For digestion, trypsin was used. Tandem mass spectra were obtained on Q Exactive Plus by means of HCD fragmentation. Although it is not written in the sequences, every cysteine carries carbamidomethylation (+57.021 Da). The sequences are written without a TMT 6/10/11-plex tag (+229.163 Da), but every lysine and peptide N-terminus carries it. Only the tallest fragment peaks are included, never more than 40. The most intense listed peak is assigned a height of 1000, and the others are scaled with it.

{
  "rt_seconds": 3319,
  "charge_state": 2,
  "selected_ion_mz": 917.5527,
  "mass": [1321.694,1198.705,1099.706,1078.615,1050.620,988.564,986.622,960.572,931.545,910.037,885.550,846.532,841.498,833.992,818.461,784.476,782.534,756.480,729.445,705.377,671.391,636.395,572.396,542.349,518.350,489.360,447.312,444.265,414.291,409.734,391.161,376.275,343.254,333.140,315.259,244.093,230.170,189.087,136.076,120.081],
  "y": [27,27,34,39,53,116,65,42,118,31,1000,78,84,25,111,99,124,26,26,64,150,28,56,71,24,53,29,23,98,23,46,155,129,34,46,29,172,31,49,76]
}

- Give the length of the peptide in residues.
  Residue count: 12.

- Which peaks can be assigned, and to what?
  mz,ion
376.275,y1+
489.360,y2+
636.395,y3+
846.532,y5+
1050.620,y7+
343.254,b1+
414.291,b2+
542.349,b3+
671.391,b4+
784.476,b5+
841.498,b6+
988.564,b7+
1198.705,b9+
572.396,y3-CH4SO+
782.534,y5-CH4SO+
986.622,y7-CH4SO+
1099.706,y8-CH4SO+
315.259,a1+
756.480,a5+
960.572,a7+
885.550,prec-CH4SO++
120.081,imm(F)
230.170,intact tag

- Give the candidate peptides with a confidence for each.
  LAQEIGFPIM(+15.99)LK
Estimated probability: 0.99

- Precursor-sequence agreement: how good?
  The calculated m/z comes out at 917.5493, for an error of +3.7 ppm.